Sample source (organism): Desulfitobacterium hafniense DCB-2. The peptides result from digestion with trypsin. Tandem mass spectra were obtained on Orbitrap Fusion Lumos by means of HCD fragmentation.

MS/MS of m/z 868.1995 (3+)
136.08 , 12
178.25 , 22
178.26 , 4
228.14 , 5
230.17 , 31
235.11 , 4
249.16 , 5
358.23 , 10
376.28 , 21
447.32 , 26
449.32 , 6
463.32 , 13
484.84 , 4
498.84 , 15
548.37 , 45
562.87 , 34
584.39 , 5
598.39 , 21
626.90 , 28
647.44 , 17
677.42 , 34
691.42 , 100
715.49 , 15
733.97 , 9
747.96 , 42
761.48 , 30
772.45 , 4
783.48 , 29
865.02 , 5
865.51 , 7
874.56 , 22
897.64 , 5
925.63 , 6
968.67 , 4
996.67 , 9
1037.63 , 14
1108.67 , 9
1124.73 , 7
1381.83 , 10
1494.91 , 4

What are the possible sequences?
(+229.16)-QK(+229.16)PLAQAGELAYLNVTAK(+229.16)
Estimated confidence: 99%

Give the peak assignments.
376.28 y1 | 447.32 y2 | 548.37 y3 | 647.44 y4 | 761.48 y5 | 874.56 y6 | 1037.63 y7 | 1108.67 y8 | 358.23 b1 | 715.49 b2 | 925.63 b4 | 463.32 b4++ | 996.67 b5 | 498.84 b5++ | 1124.73 b6 | 562.87 b6++ | 598.39 b7++ | 626.90 b8++ | 1381.83 b9 | 691.42 b9++ | 1494.91 b10 | 747.96 b10++ | 783.48 b11++ | 865.02 b12++ | 897.64 a4 | 968.67 a5 | 228.14 int. LN | 235.11 int. AY | 136.08 immonium Y | 230.17 tag ion | 865.51 b12++ iso1

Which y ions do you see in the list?
y1, y2, y3, y4, y5, y6, y7 and y8.

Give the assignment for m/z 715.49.
m/z 715.49, ion b2, the first 2 residues (QK), charge 1+.